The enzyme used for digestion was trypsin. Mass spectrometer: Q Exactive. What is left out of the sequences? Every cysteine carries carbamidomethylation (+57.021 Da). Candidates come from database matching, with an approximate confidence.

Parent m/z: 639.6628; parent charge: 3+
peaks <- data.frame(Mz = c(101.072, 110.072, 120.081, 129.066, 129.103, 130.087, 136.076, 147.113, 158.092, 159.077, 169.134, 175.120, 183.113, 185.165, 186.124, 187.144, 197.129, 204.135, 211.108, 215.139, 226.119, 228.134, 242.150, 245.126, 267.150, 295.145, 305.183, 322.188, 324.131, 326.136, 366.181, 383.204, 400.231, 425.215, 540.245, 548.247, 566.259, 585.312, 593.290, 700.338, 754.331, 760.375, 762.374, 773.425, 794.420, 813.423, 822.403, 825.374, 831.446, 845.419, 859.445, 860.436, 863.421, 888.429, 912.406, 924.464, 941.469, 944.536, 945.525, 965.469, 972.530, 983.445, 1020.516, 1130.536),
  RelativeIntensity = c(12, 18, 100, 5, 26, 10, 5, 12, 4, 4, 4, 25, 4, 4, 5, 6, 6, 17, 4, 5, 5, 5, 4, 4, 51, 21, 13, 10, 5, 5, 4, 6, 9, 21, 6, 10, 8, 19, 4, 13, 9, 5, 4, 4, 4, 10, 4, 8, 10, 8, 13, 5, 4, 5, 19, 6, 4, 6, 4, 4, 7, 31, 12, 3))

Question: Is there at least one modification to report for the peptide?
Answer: None.

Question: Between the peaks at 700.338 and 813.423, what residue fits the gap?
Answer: Here the gap is 113.085, a match for leucine or isoleucine (L/I) with its residue mass of 113.084.

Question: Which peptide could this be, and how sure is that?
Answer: ELAHDPVTIQIDGQPQR (confident)

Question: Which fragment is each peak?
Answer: imm(Q) 101.07, imm(H) 110.07, y1-NH3 158.09, y1 175.12, a2 215.14, b4++ 226.12, int. LAH 322.19, int. AHD 324.13, y3-NH3 383.20, y3 400.23, b5-H2O 548.25, b5 566.26, y5 585.31, y6 700.34, b7 762.37, y7 813.42, b8-H2O 845.42, b8 863.42, y8-NH3 924.46

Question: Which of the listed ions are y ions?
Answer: y1, y3, y5, y6 and y7.